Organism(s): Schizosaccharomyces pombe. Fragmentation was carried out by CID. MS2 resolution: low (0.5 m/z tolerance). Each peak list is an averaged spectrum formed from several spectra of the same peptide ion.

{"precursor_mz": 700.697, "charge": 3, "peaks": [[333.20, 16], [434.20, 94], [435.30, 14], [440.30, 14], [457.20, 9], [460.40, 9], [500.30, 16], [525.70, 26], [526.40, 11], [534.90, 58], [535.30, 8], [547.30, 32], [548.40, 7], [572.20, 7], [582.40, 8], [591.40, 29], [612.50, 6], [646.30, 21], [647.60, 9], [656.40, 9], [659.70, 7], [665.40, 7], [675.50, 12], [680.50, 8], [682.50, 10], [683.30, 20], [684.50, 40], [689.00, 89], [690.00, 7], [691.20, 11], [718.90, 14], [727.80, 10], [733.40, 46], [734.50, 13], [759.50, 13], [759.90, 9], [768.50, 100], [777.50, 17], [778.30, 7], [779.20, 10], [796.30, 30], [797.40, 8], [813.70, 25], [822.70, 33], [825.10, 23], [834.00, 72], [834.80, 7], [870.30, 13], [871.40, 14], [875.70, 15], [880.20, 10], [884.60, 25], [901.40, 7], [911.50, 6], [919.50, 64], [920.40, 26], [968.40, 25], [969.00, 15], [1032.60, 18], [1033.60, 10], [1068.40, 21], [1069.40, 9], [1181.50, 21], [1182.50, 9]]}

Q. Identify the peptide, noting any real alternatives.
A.
1) QNVDPEISNALWSVLTWK (almost certain)

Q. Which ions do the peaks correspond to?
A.
m/z 333.20: y2
m/z 434.20: y3
m/z 435.30: y3 isotope
m/z 457.20: b4
m/z 460.40: y7++
m/z 525.70: b10-H2O++
m/z 534.90: b10++
m/z 547.30: y4
m/z 548.40: y4 isotope
m/z 582.40: b11-H2O++
m/z 591.40: b11++
m/z 646.30: y5
m/z 665.40: b6-H2O
m/z 675.50: b12-H2O++
m/z 683.30: b6
m/z 684.50: b12++
m/z 718.90: b13-H2O++
m/z 727.80: b13++
m/z 733.40: y6
m/z 734.50: y6 isotope
m/z 768.50: b14-H2O++
m/z 777.50: b14++
m/z 796.30: b7
m/z 797.40: b7 isotope
m/z 822.70: y14++
m/z 825.10: b15-H2O++
m/z 834.00: b15++
m/z 880.20: y15++
m/z 884.60: b16++
m/z 901.40: y7-H2O
m/z 919.50: y7
m/z 920.40: y7 isotope
m/z 1032.60: y8
m/z 1033.60: y8 isotope
m/z 1068.40: b10
m/z 1069.40: b10 isotope
m/z 1181.50: b11
m/z 1182.50: b11 isotope

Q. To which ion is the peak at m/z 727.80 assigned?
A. The peak at m/z 727.80 is assigned to b13++, which represents the first 13 residues (QNVDPEISNALWS), charge 2+.

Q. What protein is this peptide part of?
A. Reticulon-like protein 1 (rtn1, P53694), residues 117 to 134.